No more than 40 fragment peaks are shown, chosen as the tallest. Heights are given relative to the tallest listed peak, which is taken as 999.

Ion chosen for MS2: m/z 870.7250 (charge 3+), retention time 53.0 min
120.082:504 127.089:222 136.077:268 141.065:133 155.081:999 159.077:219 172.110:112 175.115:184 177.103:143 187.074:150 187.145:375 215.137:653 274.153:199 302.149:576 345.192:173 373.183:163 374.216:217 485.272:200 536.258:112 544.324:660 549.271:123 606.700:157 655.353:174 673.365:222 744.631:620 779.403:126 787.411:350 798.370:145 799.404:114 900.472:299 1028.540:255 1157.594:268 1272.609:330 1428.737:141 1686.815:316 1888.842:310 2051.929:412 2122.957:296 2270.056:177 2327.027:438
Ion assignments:
155.08,internal PG
544.32,y6
302.15,internal PGF
120.08,imm(F)
2327.03,y21
2051.93,y18
787.41,y8
1272.61,y12
1686.82,y15
1888.84,y17
900.47,y9
2122.96,y19
1157.59,y11
136.08,imm(Y)
1028.54,y10
127.09,internal PG-CO
673.37,y7
159.08,a2
374.22,y4
2270.06,y20
655.35,y7-H2O
187.07,b2
1428.74,y13
Leading candidate: GEPGFAYSDEERDEQLNEGLAAGR, secure, 99%
Backbone bonds with an ion: 16 of 23; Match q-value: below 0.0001; From protein: DNA gyrase subunit B (gyrB, Q8NUD3); Protein positions: 612-635; Organism: Corynebacterium glutamicum; Precursor neutral mass: 2609.153 Da; Residues the ladder does not order: G1-E2, S8-D9, G19-L20, A21-R24

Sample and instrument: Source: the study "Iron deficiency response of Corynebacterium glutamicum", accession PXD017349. Source species: Corynebacterium glutamicum ATCC 13032. Conditions of this sample: strain: ATCC 13032; genotype: wild type; material: cells; medium: glucose minimal medium; time: late exponential phase; treatment: regular iron; dose: 36 µM iron. Digestion: trypsin. Spectra from TripleTOF 6600.